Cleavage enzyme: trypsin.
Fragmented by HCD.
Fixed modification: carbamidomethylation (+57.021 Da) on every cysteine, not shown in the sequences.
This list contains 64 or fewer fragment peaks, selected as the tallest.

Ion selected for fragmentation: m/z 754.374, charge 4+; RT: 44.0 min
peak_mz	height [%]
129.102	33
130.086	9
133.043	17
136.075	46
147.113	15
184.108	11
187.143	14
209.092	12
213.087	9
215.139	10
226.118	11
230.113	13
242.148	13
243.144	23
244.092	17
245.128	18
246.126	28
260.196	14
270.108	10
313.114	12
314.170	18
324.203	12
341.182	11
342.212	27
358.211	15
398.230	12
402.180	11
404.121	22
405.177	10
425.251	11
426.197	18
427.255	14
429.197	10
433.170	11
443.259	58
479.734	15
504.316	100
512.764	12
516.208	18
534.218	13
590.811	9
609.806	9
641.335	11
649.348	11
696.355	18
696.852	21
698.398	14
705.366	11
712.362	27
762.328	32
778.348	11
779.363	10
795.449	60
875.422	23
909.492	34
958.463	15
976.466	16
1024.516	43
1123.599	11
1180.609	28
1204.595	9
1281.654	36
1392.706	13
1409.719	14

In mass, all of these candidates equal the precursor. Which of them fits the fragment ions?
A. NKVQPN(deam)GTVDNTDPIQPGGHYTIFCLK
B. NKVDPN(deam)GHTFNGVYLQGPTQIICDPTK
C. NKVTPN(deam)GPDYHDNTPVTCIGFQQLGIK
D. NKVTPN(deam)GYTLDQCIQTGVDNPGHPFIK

NKVTPN(deam)GYTLDQCIQTGVDNPGHPFIK, labeled D.

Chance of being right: 99%
Fragment ions: y1-H2O at 129.102, y1-NH3 at 130.086, imm C(cam) at 133.043, imm Y at 136.075, y1 at 147.113, int(TL-CO) at 187.143, int(PN(deam)) at 213.087, int(TL) at 215.139, b2-NH3 at 226.118, int(QT) at 230.113, int(IQ) at 242.148, b2 at 243.144, int(DQ) at 244.092, int(PF) at 245.128, y2 at 260.196, int(PN(deam)G) at 270.108, b3-H2O at 324.203, b3 at 342.212, int(PFI) at 358.211, y7^2 at 398.230, int(QCI) at 402.180, int(DQC) at 404.121, b4-H2O at 425.251, int(VDNP) at 426.197, int(PN(deam)GY) at 433.170, b4 at 443.259, b9-H2O^2 at 479.734, y4 at 504.316, y9^2 at 512.764, int(PN(deam)GYT) at 534.218, y11^2 at 590.811, y12^2 at 641.335, int(PGHPFI) at 649.348, y13-H2O^2 at 696.355, y13-NH3^2 at 696.852, y6 at 698.398, y13^2 at 705.366, b7 at 712.362, y7 at 795.449, b8 at 875.422, y8 at 909.492, b9-H2O at 958.463, b9 at 976.466, y9 at 1024.516, y10 at 1123.599, y11 at 1180.609, b11 at 1204.595, y12 at 1281.654, y13-NH3 at 1392.706, y13 at 1409.719